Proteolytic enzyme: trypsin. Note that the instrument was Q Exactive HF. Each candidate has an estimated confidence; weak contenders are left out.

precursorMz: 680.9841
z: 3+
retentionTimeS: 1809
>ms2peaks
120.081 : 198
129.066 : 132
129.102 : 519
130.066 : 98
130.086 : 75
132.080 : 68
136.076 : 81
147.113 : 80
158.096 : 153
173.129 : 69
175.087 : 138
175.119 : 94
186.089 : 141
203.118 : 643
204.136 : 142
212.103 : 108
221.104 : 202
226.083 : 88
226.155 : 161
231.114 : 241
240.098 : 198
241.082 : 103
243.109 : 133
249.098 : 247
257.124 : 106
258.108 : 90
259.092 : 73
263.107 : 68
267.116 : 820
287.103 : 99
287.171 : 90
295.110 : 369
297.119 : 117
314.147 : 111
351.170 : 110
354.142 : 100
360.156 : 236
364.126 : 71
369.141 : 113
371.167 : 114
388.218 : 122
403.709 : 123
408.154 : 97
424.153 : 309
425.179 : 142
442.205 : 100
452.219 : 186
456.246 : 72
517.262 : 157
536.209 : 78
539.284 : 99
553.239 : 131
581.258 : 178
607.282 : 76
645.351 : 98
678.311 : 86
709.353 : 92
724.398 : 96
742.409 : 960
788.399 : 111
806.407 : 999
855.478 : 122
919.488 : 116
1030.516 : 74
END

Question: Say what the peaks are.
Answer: imm F at 120.081, y1-18 at 129.102, y1-17 at 130.086, y1 at 147.113, y2 at 204.136, b2-64 at 231.114, a2 at 267.116, y3-64 at 287.171, b2 at 295.110, int. QAN at 314.147, y3 at 351.170, b3-64 at 360.156, int. NQQ at 371.167, y4-64 at 388.218, y7^2 at 403.709, b3 at 424.153, int. QANQ at 442.205, y4 at 452.219, int. PKET at 456.246, y5-64 at 517.262, y5 at 581.258, y6 at 709.353, y7-64 at 742.409, y7-18 at 788.399, y7 at 806.407, y8 at 919.488, y9-17 at 1030.516

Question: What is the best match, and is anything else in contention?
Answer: M(+15.99)FEEQANQQIPKETM(+15.99)GK (prob. 99%)

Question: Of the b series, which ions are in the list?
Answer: b2 and b3.

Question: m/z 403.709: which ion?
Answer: m/z 403.709 represents y7^2, namely the last 7 residues (PKETMGK), charge 2+.

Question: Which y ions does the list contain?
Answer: y1, y2, y3, y4, y5, y6, y7 and y8.

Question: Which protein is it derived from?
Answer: Hydrophobic surface binding protein A (NFIA_004090, A1DK14, Neosartorya fischeri), residues 136 to 152.